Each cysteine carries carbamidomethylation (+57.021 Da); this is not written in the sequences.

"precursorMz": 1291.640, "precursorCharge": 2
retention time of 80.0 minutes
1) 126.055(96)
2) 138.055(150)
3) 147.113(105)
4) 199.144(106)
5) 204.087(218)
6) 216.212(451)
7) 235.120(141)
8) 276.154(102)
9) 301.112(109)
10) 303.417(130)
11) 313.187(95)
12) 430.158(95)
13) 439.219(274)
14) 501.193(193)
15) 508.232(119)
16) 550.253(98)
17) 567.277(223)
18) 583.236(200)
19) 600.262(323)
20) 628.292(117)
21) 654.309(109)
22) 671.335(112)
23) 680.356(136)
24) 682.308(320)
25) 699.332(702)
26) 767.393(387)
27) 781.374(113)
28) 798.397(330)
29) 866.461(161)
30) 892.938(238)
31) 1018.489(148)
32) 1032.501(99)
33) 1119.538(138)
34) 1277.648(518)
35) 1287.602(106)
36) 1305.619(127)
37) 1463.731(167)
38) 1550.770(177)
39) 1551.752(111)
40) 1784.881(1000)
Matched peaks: 147.113 = y1 | 276.154 = y2 | 439.219 = y3 | 567.277 = y4 | 680.356 = y5 | 767.393 = y6 | 866.461 = y7 | 1277.648 = y10 | 1463.731 = y11 | 1550.770 = y12 | 1784.881 = y14 | 892.938 = y14(2+) | 199.144 = b2 | 313.187 = b3 | 628.292 = b6 | 699.332 = b7 | 798.397 = b8 | 1032.501 = b10 | 1119.538 = b11 | 1305.619 = b12 | 550.253 = y4-NH3 | 682.308 = b7-NH3 | 781.374 = b8-NH3 | 1287.602 = b12-H2O | 671.335 = a7 | 235.120 = internal PH | 301.112 = internal NGE | 430.158 = internal NGEE | 508.232 = internal PHSW
Putative IDs: {"VVNGEEAVPHSWPWQVSLQYEK": "99%"}
Chemical formula: C119H172N30O35
Calculated mass: 2581.2601 Da
Share of listed intensity explained: 75%
Bonds covered: 15 of 21
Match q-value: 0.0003
From protein: Chymotrypsin-like elastase family member 3B (Cela3b, Q9CQ52)
Protein positions: 28-49
Precursor neutral mass: 2581.265 Da

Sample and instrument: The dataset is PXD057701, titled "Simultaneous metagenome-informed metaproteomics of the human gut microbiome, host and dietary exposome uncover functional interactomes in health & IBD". Species in the dataset: Homo sapiens and Mus musculus. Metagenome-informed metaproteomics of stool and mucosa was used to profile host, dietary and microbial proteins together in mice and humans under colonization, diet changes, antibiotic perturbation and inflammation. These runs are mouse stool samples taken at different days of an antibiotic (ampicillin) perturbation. Cleaved with trypsin. These are HCD spectra.